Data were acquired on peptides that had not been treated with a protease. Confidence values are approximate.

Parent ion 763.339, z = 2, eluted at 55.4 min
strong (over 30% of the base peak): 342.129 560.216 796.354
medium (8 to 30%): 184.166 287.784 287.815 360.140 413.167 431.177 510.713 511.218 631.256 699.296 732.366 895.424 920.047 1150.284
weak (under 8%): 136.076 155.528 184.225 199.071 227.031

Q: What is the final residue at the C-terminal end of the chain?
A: The residue is methionine (M).

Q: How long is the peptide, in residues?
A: It has 13 residues.

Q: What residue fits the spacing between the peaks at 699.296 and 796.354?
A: The residue mass of proline (P) is 97.053, which matches the gap of 97.058.

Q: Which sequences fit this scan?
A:
1. [Acetyl]-TDTAEAVPKFEEM[Oxidation] (secure, 99%)

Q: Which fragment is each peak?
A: y6 796.354, b5 560.216, b3-H2O 342.129, b4-H2O 413.167, b4 431.177, y7 895.424, b3 360.140, b6 631.256, y5 699.296

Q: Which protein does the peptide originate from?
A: RNA guanine-N7 methyltransferase activating subunit (RAMAC, Q9BTL3), residues 2 to 14.